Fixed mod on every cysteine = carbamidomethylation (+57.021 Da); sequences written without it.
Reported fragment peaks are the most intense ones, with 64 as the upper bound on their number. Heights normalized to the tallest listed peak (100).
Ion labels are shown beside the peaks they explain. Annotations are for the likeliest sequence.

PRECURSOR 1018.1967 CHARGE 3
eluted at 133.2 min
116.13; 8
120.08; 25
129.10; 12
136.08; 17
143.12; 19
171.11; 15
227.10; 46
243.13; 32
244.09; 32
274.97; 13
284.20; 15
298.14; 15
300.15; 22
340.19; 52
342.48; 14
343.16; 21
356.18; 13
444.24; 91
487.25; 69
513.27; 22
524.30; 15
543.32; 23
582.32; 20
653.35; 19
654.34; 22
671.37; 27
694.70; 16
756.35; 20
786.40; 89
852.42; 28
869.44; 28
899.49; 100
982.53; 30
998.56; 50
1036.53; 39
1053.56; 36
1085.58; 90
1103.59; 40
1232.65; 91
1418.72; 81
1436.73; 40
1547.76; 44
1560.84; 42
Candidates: no confident match

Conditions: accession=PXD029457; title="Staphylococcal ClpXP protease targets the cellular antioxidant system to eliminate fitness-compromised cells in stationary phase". The sample derives from Staphylococcus aureus. The sample was digested using trypsin. Note that the instrument was Orbitrap Fusion Lumos.